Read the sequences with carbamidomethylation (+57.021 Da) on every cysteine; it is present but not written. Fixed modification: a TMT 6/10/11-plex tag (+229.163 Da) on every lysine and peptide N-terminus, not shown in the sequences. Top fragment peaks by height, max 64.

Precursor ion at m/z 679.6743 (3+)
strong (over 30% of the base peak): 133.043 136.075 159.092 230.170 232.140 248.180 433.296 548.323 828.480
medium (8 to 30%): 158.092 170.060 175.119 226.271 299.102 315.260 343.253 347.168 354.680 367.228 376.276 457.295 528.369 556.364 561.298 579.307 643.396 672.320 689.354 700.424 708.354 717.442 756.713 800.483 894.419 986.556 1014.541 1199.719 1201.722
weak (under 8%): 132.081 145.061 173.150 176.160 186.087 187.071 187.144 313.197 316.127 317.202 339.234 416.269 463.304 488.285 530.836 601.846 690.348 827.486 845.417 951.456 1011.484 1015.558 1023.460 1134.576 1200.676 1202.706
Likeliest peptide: INVSGQWEGECN(+0.98)GK
Reliability: 99%
Mods: deamidation on N12; Theoretical neutral mass: 2036.0039 Da; Backbone bonds with an ion: 12 of 13; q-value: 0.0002; Source protein: Adapter molecule crk (CRK, P46108); Protein positions: 269-282; Measured neutral mass: 2036.001 Da
Marked peaks: 133.043 = imm(C(cam)), 145.061 = internal SG, 158.092 = internal GQ-CO, 159.092 = imm(W), 186.087 = internal GQ, 187.071 = internal EG, 230.170 = whole tag, 315.260 = a1+, 316.127 = internal WE, 343.253 = b1+, 354.680 = y4++, 376.276 = y1+, 416.269 = y2-NH3+, 433.296 = y2+, 457.295 = b2+, 528.369 = a3+, 548.323 = y3+, 556.364 = b3+, 643.396 = b4+, 690.348 = y4-H2O+, 700.424 = b5+, 708.354 = y4+, 800.483 = a6+, 828.480 = b6+, 894.419 = y6+, 1023.460 = y7+

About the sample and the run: Species: Homo sapiens. Sample details: strain: SaOS-2; material: osteosarcoma cells; tmt mix: MST4 overexpression and empty vector control, three replicates each. enzyme=trypsin. MS instrument: Orbitrap Fusion | fragmentation: HCD.